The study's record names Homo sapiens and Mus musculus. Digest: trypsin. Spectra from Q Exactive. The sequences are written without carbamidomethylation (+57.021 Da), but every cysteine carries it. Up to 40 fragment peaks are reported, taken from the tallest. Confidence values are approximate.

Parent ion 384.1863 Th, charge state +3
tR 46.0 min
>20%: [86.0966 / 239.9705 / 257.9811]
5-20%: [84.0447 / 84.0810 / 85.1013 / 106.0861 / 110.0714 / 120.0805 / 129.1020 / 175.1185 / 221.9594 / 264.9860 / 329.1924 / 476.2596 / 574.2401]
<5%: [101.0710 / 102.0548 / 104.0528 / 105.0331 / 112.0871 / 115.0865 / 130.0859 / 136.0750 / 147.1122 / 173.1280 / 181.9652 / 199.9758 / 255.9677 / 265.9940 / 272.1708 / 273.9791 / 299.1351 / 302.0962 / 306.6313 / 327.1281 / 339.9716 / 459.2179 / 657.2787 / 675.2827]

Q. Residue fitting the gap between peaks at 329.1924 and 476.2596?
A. The gap equals 147.0672 and corresponds to phenylalanine (F), which has a residue mass of 147.0684.

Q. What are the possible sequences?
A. MRGNDTFGPR, 99%

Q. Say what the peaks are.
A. 175.1185 = y1, 272.1708 = y2, 329.1924 = y3, 476.2596 = y4, 459.2179 = b4, 574.2401 = b5, 675.2827 = b6, 657.2787 = b6-H2O, 104.0528 = imm M, 112.0871 = imm R-NH3, 120.0805 = imm F

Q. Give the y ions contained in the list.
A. y1, y2, y3 and y4.

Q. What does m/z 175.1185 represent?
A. Identity of m/z 175.1185: y1 - the last residue (R), charge 1+.

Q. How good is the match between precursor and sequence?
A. The theoretical m/z is 384.1856, which gives an error of +1.9 ppm.

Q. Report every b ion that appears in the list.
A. b4, b5 and b6.